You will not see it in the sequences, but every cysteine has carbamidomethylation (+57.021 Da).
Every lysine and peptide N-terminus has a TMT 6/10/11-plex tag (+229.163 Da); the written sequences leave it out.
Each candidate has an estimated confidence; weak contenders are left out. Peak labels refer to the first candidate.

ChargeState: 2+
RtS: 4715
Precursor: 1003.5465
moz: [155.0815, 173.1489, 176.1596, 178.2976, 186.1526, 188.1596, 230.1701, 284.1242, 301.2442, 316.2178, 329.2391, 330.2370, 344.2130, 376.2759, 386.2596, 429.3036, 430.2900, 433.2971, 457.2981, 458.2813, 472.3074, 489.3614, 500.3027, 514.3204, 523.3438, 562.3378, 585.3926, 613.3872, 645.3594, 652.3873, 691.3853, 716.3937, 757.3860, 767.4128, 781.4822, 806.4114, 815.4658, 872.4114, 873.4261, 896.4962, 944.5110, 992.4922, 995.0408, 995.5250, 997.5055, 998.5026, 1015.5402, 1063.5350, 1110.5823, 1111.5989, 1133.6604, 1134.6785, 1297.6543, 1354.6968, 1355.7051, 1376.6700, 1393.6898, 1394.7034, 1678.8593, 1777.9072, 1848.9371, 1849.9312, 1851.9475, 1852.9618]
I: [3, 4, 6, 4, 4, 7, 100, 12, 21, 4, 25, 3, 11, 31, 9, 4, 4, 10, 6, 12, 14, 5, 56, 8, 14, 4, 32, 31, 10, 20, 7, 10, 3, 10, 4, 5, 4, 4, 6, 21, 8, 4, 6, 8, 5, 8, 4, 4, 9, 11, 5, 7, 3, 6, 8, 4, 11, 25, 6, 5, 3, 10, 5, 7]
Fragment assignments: 230.1701 whole tag; 284.1242 int PAD; 301.2442 a1; 329.2391 b1; 376.2759 y1; 386.2596 b2; 472.3074 a3; 500.3027 b3; 523.3438 y2; 585.3926 a4; 613.3872 b4; 652.3873 y3; 767.4128 y4; 781.4822 b6; 896.4962 b7; 995.0408 precursor-NH3 2+; 997.5055 y6; 1110.5823 y7; 1354.6968 b11; 1355.7051 b11 iso1; 1376.6700 y10-NH3; 1393.6898 y10
ID: VGNLPADITEDEFK
Reliability: very strong, 99%
Modifications: only the fixed ones; Formula: C84[13C]8H146N18[15N]2O29; Precursor error: +0.5 ppm; Share of listed intensity explained: 62%; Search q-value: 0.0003; Observed mass: 2005.078 Da; Order not shown by the fragments: P5-A6, T9-E10

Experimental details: Organisms in this study: Homo sapiens and Mus musculus. The sample: method: TMT isobaric labelling, high pH reversed-phase fractionation, nanoLC-MS/MS DDA; fraction: fraction 10. Digest: trypsin. Note that fragmentation was by HCD.